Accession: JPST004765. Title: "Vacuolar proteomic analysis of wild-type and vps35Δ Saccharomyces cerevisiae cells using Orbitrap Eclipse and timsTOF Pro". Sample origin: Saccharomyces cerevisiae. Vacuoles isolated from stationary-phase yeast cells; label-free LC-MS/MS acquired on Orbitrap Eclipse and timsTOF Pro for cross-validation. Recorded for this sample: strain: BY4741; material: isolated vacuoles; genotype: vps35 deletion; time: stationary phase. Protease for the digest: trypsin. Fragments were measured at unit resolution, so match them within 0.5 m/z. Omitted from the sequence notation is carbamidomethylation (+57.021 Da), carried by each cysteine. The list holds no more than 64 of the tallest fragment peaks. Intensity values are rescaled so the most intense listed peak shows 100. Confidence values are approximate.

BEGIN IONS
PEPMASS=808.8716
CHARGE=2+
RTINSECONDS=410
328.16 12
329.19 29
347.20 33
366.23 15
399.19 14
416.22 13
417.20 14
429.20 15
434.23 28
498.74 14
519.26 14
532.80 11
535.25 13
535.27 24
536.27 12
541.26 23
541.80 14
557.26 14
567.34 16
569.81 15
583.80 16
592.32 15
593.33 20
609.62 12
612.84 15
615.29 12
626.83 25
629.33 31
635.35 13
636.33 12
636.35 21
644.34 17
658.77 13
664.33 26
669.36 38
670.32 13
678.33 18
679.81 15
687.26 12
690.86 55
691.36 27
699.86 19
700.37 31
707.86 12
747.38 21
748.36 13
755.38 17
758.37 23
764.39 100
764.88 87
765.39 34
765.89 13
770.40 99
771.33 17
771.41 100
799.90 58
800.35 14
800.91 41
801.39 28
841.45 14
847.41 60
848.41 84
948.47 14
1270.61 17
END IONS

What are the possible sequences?
KPENAETPSQTSQEA 99%

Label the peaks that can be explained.
y3 = 347.20 | y4 = 434.23 | y5 = 535.27 | y8 = 847.41 | y9 = 948.47 | b6 = 669.36 | b7 = 770.40 | b12 = 1270.61 | b14++ = 764.39 | y3-H2O = 329.19 | y4-H2O = 416.22 | y4-NH3 = 417.20 | precursor-H2O++ = 799.90 | b6 isotope = 670.32 | b7 isotope = 771.33

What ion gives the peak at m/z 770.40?
m/z 770.40: b7, the first 7 residues (KPENAET), charge 1+.

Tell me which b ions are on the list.
b6, b7, b12 and b14.

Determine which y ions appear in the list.
y3, y4, y5, y8 and y9.